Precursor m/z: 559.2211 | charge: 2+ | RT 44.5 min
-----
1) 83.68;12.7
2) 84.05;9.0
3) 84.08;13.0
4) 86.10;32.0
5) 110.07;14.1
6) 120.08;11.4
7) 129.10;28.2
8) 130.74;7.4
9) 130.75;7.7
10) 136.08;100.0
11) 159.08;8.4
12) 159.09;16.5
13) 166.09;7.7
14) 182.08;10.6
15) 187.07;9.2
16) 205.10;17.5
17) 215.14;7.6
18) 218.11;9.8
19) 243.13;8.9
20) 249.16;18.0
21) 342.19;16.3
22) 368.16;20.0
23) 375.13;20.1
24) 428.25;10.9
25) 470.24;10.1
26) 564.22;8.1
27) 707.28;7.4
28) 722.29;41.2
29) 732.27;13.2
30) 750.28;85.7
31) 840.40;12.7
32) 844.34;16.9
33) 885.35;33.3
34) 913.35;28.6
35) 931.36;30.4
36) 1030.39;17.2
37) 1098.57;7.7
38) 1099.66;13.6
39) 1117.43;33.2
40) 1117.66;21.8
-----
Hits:
1) GESHSDHYW | 99%
Elemental formula: C49H60N14O17
Monoisotopic mass: 1116.4261 Da
Precursor error: +1.4 ppm
Protein: Transcription factor PU.1 (SPI1, P17947)
Location: 43-51
Protein's organism: Homo sapiens
Order not fixed by the main ion series: G1-E2, S5-H7
Peaks accounted for: Imm-E-H2O at 84.05, Imm-H at 110.07, Imm-Y at 136.08, a(2) at 159.08, Imm-W at 159.09, b(2) at 187.07, y(1) at 205.10, y(2) at 368.16, y(5) at 707.28, a(7) at 722.29, b(7)-H2O at 732.27, b(7) at 750.28, y(6) at 844.34, a(8) at 885.35, b(8) at 913.35, p at 1117.43

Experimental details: The sample analysed here came from Homo sapiens. The sample: material: xenograft tumor from NSG mouse; clinical group: acute myeloid leukemia; extract: MHC class I peptides. Protease digestion: not performed. MS/MS acquired on Q Exactive HF.